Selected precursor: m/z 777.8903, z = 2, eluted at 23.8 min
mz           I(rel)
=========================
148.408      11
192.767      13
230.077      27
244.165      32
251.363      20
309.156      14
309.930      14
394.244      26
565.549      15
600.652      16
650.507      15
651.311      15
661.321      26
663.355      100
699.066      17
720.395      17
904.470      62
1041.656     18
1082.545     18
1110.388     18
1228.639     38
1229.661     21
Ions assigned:
| m/z | ion |
|---|---|
| 720.395 | y7 |
| 904.470 | y9 +PS |
| 1228.639 | y12 +PNI |
| 663.355 | y13++ +P |
| 230.077 | b2 +DN |
| 651.311 | b6 |
| 661.321 | b13++ |
| 309.156 | internal-NPP |
Interpretation: DNPPNIPSSSSKPKS
Reliability: 90%
Runners-up: none found
Precursor error: -1.6 ppm; Bonds covered: 5 of 14; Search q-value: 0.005; Protein match: Mitochondrial inner membrane protein OXA1L (OXA1L, Q15070); Peptide ends: one end was not made by the enzyme

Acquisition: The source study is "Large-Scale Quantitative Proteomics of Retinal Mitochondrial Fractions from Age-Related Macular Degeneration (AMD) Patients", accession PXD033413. Sample: Homo sapiens. Conditions of this sample: material: retinal pigment epithelium, organelle-enriched fraction; clinical group: early AMD (Minnesota Grading System stage 2). The enzyme used for digestion was trypsin. The peptides were measured on Orbitrap Fusion Lumos.